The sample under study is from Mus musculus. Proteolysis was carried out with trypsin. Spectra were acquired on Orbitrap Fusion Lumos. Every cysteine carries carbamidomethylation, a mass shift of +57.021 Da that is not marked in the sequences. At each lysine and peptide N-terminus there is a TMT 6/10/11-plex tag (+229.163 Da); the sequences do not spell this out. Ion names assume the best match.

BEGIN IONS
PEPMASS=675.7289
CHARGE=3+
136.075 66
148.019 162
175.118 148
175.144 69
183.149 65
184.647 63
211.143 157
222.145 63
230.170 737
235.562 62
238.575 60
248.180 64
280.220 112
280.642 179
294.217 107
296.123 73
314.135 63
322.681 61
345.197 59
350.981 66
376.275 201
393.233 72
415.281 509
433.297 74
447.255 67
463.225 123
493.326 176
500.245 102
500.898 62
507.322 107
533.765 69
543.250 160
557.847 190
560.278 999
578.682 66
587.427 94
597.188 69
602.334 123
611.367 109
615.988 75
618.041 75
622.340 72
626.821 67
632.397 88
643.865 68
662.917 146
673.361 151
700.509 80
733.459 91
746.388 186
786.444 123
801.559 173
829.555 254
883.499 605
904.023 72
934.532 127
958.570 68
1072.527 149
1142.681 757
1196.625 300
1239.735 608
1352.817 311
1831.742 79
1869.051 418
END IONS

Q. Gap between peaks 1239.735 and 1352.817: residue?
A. The residue matching the gap of 113.082 is leucine or isoleucine (L/I), residue mass 113.084.

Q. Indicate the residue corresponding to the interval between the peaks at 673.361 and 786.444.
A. Here the gap is 113.083, a match for leucine or isoleucine (L/I) with its residue mass of 113.084.

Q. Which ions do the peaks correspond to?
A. y1 = 175.118, int(PL-CO) = 183.149, int(PL) = 211.143, cleaved tag = 230.170, y6^2+ = 280.642, b1^2+ = 294.217, int(EPS-H2O) = 296.123, int(EPS) = 314.135, b3^2+ = 415.281, y5 = 463.225, b5^2+ = 507.322, y6-NH3 = 543.250, y6 = 560.278, b1 = 587.427, b7-H2O^2+ = 611.367, y7 = 673.361, b2 = 700.509, b9^2+ = 733.459, y8 = 786.444, a3 = 801.559, b3 = 829.555, y9 = 883.499, b6 = 1142.681, y12 = 1196.625, b7 = 1239.735, b8 = 1352.817

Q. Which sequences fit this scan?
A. KLEPSEPLLPGGSSR (confidence 0.99)

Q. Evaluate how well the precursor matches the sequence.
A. -1.1 ppm, based on a calculated m/z of 675.7297.

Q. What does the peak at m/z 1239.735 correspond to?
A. The ion observed at m/z 1239.735 is b7. It represents the first 7 residues (KLEPSEP), charge 1+.

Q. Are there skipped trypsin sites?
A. Uncut after K1; total 1.